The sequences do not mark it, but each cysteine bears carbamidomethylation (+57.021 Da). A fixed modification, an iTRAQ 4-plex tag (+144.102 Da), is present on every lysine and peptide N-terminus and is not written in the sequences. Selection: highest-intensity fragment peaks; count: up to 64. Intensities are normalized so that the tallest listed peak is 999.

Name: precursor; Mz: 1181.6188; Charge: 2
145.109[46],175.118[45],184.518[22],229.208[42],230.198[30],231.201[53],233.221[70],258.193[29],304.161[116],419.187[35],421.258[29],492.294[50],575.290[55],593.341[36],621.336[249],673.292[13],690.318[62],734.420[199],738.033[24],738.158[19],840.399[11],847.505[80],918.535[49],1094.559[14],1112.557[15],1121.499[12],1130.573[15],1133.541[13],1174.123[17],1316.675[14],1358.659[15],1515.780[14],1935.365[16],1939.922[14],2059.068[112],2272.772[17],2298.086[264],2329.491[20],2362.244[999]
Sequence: IYAELLAAGADVLLDDRDER - 0.99
Modified residues: only the fixed ones; Calculated mass: 2361.2298 Da; Share of listed intensity explained: 78%; Bonds covered: 13 of 19; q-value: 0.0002; Source protein: Proline--tRNA ligase (proS, Q5F938); Position in protein: 494-513; Species: Neisseria gonorrhoeae; Neutral mass: 2361.223 Da; Order not fixed by the main ion series: A8-D11, V12-D15
Annotation: 145.109 is tag ion, 175.118 is y1, 230.198 is a1, 258.193 is b1, 304.161 is y2, 419.187 is y3, 421.258 is b2, 492.294 is b3, 575.290 is y4, 593.341 is a4, 621.336 is b4, 673.292 is y5-NH3, 690.318 is y5, 734.420 is b5, 847.505 is b6, 918.535 is b7, 1094.559 is b19++, 1112.557 is y9-H2O, 1130.573 is y9, 2059.068 is b18, 2362.244 is prec

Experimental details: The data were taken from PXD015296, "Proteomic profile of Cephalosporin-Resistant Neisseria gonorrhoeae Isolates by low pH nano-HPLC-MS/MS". Organism(s): Neisseria gonorrhoeae. Sample conditions: material: cells; medium: GC agar; time: 20 h growth; extract: whole-cell lysate, tryptic peptides; itraq channels: reference strain ATCC 49226 (114) and three cephalosporin-resistant clinical isolates (115, 116, 117). The protease used was trypsin. Note that the instrument was Q Exactive.